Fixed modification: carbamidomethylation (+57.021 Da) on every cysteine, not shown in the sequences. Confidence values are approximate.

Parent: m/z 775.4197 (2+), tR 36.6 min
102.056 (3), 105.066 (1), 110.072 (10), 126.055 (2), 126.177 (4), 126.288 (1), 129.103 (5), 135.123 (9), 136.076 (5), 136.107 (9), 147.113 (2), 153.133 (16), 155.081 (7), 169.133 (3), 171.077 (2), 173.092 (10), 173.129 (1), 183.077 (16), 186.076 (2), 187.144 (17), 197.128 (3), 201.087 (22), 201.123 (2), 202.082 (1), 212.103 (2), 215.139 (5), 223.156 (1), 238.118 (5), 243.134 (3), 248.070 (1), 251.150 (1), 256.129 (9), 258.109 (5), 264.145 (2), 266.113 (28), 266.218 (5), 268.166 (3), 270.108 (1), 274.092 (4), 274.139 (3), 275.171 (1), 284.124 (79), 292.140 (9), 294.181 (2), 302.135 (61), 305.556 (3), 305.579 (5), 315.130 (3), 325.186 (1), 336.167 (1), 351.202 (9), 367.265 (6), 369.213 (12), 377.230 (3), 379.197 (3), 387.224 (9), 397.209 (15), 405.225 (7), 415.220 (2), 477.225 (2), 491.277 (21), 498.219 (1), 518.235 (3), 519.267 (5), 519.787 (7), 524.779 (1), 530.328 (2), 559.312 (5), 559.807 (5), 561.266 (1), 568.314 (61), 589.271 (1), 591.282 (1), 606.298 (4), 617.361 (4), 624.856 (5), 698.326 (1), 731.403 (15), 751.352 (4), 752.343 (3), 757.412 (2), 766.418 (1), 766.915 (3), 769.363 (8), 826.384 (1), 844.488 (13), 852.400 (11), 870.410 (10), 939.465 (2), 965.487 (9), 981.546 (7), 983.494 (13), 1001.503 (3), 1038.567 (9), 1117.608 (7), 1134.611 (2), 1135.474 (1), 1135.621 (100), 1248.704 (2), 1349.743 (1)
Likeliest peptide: EATIPGHLNSYTIK[Label:13C(6)], firm
Elemental formula: C63[13C]6H110N18O22
Matched intensity: 75%
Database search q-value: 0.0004
Measured neutral mass: 1548.825 Da
Marked peaks: 102.056 is a1; 110.072 is H immonium; 135.123 is y1-H2O; 136.076 is Y immonium; 136.107 is y1-NH3; 153.133 is y1; 155.081 is internal PG; 173.092 is a2; 183.077 is b2-H2O; 187.144 is internal TI-CO; 197.128 is internal TI-H2O; 201.087 is b2; 202.082 is internal NS; 215.139 is internal TI; 223.156 is internal HL-CO; 251.150 is internal HL; 266.218 is y2; 268.166 is internal IPG; 274.139 is a3; 284.124 is b3-H2O; 292.140 is internal PGH; 302.135 is b3; 367.265 is y3; 369.213 is internal TIPG; 387.224 is a4; 397.209 is b4-H2O; 405.225 is internal IPGH; 415.220 is b4; 491.277 is y8 2+; 519.267 is internal PGHLN; 519.787 is y9 2+; 530.328 is y4; 559.312 is y10-H2O 2+; 568.314 is y10 2+; 606.298 is internal PGHLNS; 617.361 is y5; 624.856 is y11 2+; 731.403 is y6; 766.418 is precursor-H2O 2+; 844.488 is y7; 981.546 is y8; 1038.567 is y9; 1117.608 is y10-H2O; 1135.621 is y10; 1248.704 is y11; 1349.743 is y12

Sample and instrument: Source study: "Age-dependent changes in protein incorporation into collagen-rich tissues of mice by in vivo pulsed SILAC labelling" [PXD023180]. The biological source of the sample is Mus musculus. Sample details: treatment: pulsed SILAC heavy lysine diet. The digesting enzyme was trypsin. Precursor fragmentation: HCD.